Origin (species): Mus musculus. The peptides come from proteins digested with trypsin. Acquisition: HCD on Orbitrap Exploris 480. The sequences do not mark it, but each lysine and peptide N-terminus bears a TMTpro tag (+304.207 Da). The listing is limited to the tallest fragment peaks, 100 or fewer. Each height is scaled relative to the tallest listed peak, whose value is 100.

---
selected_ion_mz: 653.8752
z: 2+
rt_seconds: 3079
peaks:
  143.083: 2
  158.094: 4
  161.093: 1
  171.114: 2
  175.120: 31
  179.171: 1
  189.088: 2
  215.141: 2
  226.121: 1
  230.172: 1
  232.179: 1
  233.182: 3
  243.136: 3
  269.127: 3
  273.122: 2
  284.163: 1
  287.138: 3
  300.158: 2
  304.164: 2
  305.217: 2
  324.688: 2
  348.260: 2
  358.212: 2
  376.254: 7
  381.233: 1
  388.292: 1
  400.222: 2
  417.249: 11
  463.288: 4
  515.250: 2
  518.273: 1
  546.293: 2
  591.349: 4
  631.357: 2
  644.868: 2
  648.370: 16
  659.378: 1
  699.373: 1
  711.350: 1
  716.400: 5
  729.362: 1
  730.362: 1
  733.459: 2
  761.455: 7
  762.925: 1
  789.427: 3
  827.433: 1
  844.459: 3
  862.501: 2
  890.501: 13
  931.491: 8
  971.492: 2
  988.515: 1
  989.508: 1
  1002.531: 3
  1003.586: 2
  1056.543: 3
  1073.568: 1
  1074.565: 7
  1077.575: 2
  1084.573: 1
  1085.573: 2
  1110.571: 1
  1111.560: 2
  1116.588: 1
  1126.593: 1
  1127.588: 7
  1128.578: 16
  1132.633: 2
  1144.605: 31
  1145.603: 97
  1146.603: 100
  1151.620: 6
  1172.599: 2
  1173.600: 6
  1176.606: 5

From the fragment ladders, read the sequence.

Taking the precursor at m/z 653.8752 with its charge of 2+, we get a neutral mass of 1305.736 Da.

From the C-terminus, the y series, with water plus one proton (19.018) as its origin:
y1 175.120: +156.102 = R
y2 304.164: +129.044 = E
y3 417.249: +113.085 = L/I
y4 546.293: +129.044 = E
y5 659.378: +113.085 = L/I
y6 716.400: +57.022 = G
y7 844.459: +128.059 = Q
y8 931.491: +87.032 = S
Subtracting the last y ion from MH+: 375.25 = A with the terminal +304.21

b series from the N-terminal end, starting value H+ (1.007):
b1 376.254: +375.247 = A with the terminal +304.21
b2 463.288: +87.034 = S
b3 591.349: +128.061 = Q
b4 648.370: +57.021 = G
b5 761.455: +113.085 = L/I
b6 890.501: +129.046 = E
b7 1003.586: +113.085 = L/I
b8 1132.633: +129.047 = E
What is left from the last b ion to MH+ less water: 156.10 = R

Peptide matched to the spectrum: ASQGLELER, computed mass 1305.721 Da. Caveat: nothing in these steps tells L from I.

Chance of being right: 99%
What each peak is: 175.12 is y1 | 648.37 is b4 | 890.50 is b6 | 417.25 is y3 | 931.49 is y8 | 376.25 is b1 | 761.46 is b5 | 716.40 is y6 | 158.09 is y1-NH3 | 591.35 is b3 | 463.29 is b2 | 287.14 is y2-NH3 | 844.46 is y7 | 348.26 is a1 | 1003.59 is b7 | 305.22 is cleaved tag | 733.46 is a5 | 304.16 is y2 | 300.16 is int(GLE) | 546.29 is y4 | 273.12 is int(SQG) | 400.22 is y3-NH3 | 862.50 is a6 | 644.87 is precursor-H2O++ | 1132.63 is b8 | 659.38 is y5 | 827.43 is y7-NH3 | 699.37 is y6-NH3